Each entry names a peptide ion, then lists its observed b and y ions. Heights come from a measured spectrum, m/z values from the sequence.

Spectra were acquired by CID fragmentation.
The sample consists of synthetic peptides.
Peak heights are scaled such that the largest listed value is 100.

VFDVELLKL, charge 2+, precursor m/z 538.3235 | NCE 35
247.144[21%] (b2)
260.197[35%] (y2)
357.742[3%] (y6^2)
362.171[16%] (b3)
373.281[10%] (y3)
415.255[5%] (y7^2)
461.239[19%] (b4)
472.776[87%] (b8^2)
486.365[94%] (y4)
488.789[32%] (y8^2)
590.282[10%] (b5)
615.408[14%] (y5)
703.366[16%] (b6)
714.476[14%] (y6)
816.450[100%] (b7)
829.503[70%] (y7)
944.545[63%] (b8)

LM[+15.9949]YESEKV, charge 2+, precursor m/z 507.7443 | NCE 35
231.632[12%] (y4^2)
246.181[6%] (y2)
261.127[21%] (b2)
375.224[3%] (y3)
377.685[4%] (y6^2)
424.190[6%] (b3)
449.205[26%] (b7^2)
451.202[9%] (y7^2)
462.256[24%] (y4)
553.233[6%] (b4)
591.298[10%] (y5)
640.265[2%] (b5)
754.362[100%] (y6)
769.307[15%] (b6)
897.402[8%] (b7)
901.397[7%] (y7)

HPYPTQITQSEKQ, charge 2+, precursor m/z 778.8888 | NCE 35
235.119[19%] (b2)
275.171[5%] (y2)
491.246[5%] (y4)
577.285[5%] (b10^2)
580.301[10%] (y10^2)
619.305[10%] (y5)
641.807[5%] (b11^2)
661.833[38%] (y11^2)
705.854[52%] (b12^2)
710.359[100%] (y12^2)
720.352[19%] (y6)
724.341[14%] (b6)
837.425[19%] (b7)
938.473[14%] (b8)
1066.532[10%] (b9)
1153.564[10%] (b10)
1159.595[71%] (y10)
1282.606[38%] (b11)
1322.659[90%] (y11)
1410.701[14%] (b12)
1419.711[10%] (y12)

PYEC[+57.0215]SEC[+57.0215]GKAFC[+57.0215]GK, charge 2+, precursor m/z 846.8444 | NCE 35
261.123[17%] (b2)
364.165[53%] (y3)
390.166[53%] (b3)
464.212[3%] (y8^2)
511.233[58%] (y4)
528.734[5%] (y9^2)
550.197[34%] (b4)
556.213[2%] (b9^2)
572.250[6%] (y10^2)
582.270[98%] (y5)
591.731[5%] (b10^2)
637.229[10%] (b5)
652.265[42%] (y11^2)
665.266[4%] (b11^2)
710.365[19%] (y6)
716.786[86%] (y12^2)
745.281[4%] (b12^2)
766.271[38%] (b6)
767.387[80%] (y7)
773.792[10%] (b13^2)
798.318[93%] (y13^2)
926.302[23%] (b7)
927.418[100%] (y8)
983.323[10%] (b8)
1056.460[49%] (y9)
1111.418[67%] (b9)
1143.492[90%] (y10)
1182.455[47%] (b10)
1303.523[79%] (y11)
1329.524[66%] (b11)
1432.565[42%] (y12)
1489.554[25%] (b12)
1546.576[7%] (b13)
1595.629[5%] (y13)

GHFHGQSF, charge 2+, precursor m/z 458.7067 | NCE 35
166.086[15%] (y1)
195.088[13%] (b2)
253.118[33%] (y2)
268.622[1%] (b5^2)
288.132[3%] (y5^2)
332.651[20%] (b6^2)
342.156[7%] (b3)
361.666[1%] (y6^2)
376.167[100%] (b7^2)
381.177[3%] (y3)
430.196[4%] (y7^2)
438.198[5%] (y4)
479.215[13%] (b4)
536.236[5%] (b5)
575.257[12%] (y5)
664.295[43%] (b6)
722.326[18%] (y6)
751.327[8%] (b7)